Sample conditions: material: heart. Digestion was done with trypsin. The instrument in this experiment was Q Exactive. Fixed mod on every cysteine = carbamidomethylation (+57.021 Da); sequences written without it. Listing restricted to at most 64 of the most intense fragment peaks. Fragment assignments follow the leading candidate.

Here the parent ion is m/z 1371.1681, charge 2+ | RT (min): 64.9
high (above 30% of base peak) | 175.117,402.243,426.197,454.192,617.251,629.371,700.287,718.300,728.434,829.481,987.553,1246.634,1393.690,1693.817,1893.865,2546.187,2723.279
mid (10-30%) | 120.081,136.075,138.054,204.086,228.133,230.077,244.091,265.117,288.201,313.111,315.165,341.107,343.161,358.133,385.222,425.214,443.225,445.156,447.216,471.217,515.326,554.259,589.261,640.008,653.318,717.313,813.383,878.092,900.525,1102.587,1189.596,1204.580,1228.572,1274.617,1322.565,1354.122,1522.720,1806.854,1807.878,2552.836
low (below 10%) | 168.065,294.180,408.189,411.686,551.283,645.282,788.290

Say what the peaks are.
175.117: y1 +R | 288.201: y2 +I | 402.243: y3 +N | 515.326: y4 +I | 629.371: y5 +N | 728.434: y6 +V | 829.481: y7 +T | 900.525: y8 +A | 987.553: y9 +S | 1102.587: y10 +D | 1189.596: y11 +S | 1246.634: y12 +G | 1393.690: y13 +F | 1522.720: y14 +E | 1693.817: y16 +GN | 244.091: b2 +QD | 358.133: b4 +GG | 471.217: b5 +L | 385.222: y3-NH3 | 341.107: b4-NH3 | 454.192: b5-NH3 | 617.251: b6-NH3 | 717.313: b7-H2O | 718.300: b7-NH3 | 443.225: a5 | 228.133: internal NI | 230.077: internal DGG | 265.117: internal YT | 315.165: internal TVN | 343.161: internal DGGL | 120.081: Imm-F | 136.075: Imm-Y

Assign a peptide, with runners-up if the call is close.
{"QDGGLYTLSLGNEFGSDSATVNINIR": "secure"}

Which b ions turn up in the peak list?
b2, b4 and b5.

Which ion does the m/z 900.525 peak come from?
m/z: 900.525 | Ion: y8 | Description: the last 8 residues (ATVNINIR), charge 1+

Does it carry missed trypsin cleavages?
Missed sites: 0.

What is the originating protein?
Titin (Ttn, A2ASS6), residues 35186 to 35211.